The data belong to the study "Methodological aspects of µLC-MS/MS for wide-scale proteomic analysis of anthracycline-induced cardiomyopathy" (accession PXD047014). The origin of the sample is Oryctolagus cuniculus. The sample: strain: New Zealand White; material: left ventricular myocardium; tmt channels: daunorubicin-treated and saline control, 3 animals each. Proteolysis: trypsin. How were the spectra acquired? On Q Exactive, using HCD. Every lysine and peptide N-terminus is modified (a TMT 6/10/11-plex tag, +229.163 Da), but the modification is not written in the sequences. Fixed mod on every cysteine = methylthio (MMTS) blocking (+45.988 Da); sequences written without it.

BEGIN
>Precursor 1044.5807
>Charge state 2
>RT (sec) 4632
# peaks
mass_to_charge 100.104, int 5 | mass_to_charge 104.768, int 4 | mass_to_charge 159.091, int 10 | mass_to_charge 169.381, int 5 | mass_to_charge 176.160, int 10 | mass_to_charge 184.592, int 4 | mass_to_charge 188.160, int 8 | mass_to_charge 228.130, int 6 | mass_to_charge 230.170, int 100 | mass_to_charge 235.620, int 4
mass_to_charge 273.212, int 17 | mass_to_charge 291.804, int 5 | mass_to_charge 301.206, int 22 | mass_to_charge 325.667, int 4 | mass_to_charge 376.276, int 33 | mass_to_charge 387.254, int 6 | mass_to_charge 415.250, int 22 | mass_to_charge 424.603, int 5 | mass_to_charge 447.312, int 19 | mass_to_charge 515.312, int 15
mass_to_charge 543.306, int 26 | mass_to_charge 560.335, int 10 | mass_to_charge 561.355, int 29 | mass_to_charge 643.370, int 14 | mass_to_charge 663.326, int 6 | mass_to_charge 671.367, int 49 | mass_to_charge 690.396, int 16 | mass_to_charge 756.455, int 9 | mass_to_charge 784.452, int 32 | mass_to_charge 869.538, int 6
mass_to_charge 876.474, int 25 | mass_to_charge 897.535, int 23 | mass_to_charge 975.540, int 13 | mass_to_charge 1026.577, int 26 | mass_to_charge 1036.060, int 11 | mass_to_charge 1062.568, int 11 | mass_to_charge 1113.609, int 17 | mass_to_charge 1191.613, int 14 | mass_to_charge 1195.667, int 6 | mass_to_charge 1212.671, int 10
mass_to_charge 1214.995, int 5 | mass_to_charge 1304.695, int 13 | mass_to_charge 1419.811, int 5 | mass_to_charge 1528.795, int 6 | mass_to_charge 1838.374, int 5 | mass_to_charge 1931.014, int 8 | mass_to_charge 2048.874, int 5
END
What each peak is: 376.276 y1 +K, 447.312 y2 +A, 561.355 y3 +N, 690.396 y4 +E, 876.474 y5 +W, 975.540 y6 +V, 1062.568 y7 +S, 1191.613 y8 +E, 1304.695 y9 +L, 301.206 b1 +A, 415.250 b2 +N, 543.306 b3 +Q, 671.367 b4 +Q, 784.452 b5 +L, 897.535 b6 +L, 1026.577 b7 +E, 1113.609 b8 +S, 1212.671 b9 +V, 1528.795 y11-NH3, 273.212 a1, 387.254 a2, 515.312 a3, 643.370 a4, 756.455 a5, 869.538 a6, 1036.060 precursor-NH3^2, 159.091 imm(W), 230.170 intact tag
Candidates: {"ANQQLLESVWENAK": 0.99}
Precursor error: +2.5 ppm
Share of listed intensity explained: 84%
Cleavages seen: 13 of 13
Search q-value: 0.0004
Protein: NAD(P)(+)--arginine ADP-ribosyltransferase (ART3, A0A5F9C2N4)
Protein positions: 61-74
Taxon: Oryctolagus cuniculus
Order not fixed by the main ion series: none